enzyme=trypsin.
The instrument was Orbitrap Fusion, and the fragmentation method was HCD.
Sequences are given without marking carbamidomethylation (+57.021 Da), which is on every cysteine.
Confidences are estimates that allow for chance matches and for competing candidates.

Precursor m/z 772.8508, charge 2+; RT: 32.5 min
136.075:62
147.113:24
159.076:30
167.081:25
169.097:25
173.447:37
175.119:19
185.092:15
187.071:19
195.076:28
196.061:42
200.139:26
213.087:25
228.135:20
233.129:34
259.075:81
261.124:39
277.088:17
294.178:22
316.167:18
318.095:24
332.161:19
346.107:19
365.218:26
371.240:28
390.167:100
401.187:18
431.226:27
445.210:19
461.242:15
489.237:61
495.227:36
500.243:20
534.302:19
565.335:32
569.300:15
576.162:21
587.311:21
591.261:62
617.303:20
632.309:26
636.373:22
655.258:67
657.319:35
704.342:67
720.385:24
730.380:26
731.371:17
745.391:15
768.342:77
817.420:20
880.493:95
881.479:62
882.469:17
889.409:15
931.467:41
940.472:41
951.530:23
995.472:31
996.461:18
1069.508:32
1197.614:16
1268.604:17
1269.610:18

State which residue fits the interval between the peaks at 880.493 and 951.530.
The interval measures 71.037 and matches alanine (A), residue mass 71.037.

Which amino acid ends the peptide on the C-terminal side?
Lysine, written K.

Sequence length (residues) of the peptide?
It has 14 residues.

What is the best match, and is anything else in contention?
EM(+15.99)SDDAPFASLAFK
Chance of being right: 0.99

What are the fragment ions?
147.113: y1
213.087: b2-64
259.075: b2-18
277.088: b2
294.178: y2
346.107: b3-18
365.218: y3
565.335: y5
576.162: b5-18
636.373: y6
880.493: y8
951.530: y9